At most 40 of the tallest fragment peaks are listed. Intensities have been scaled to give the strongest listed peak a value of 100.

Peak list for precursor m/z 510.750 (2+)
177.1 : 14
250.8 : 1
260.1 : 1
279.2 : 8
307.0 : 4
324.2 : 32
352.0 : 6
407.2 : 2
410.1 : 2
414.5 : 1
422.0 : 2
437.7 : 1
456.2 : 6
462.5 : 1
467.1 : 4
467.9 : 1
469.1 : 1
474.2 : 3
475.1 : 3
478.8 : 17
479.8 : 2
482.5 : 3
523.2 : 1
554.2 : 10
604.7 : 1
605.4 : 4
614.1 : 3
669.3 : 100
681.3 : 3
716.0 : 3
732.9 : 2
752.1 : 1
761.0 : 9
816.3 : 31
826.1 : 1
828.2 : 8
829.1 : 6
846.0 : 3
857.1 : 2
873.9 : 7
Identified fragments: a(1) 177.1; a(2) 324.2; b(2) 352.0; y(3) 407.2; b(3) 467.1; y(4) 554.2; b(4) 614.1; y(5) 669.3; b(5) 761.0; y(6) 816.3
Leading candidate: [Carbamidomethyl]-FFDM[Oxidation]FLK
P(correct): 0.65
Alternative assignments: other (0.35)
Observed mass: 1019.485 Da

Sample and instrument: Taxon: Mus musculus. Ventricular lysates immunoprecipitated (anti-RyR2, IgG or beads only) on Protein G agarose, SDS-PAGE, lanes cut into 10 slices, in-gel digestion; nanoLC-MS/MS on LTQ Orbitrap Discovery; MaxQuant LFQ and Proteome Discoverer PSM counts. Recorded for this sample: material: heart ventricle lysate. The digest was prepared with trypsin. For these measurements the instrument was LTQ Orbitrap Discovery and fragmentation was done by CID. The fragment scans are low resolution (about ±0.5 m/z).